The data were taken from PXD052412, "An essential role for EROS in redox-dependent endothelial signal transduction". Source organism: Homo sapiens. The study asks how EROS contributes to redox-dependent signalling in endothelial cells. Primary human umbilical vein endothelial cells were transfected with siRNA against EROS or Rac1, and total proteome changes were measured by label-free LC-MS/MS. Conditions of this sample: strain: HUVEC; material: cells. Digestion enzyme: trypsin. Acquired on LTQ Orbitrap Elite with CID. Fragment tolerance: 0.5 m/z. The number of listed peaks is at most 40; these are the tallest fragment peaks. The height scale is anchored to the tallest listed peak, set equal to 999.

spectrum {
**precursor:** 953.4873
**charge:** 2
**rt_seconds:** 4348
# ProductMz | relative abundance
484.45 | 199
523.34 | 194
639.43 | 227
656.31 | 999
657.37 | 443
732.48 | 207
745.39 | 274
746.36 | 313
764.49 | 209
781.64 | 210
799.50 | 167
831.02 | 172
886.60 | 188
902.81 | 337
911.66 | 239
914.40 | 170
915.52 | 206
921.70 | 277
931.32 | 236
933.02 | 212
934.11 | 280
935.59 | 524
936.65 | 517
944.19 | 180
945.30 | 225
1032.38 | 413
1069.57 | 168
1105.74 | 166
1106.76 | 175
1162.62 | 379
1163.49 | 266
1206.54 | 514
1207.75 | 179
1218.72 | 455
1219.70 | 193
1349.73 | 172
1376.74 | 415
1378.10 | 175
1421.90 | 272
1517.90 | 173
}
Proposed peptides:
1) ISTEVGITNVDLSTVDKD (confidence 65%)
2) other (confidence 35%)
Measured neutral mass: 1904.960 Da
Assignments: y10 1105.74, y11 1206.54, y13 1376.74, b9 915.52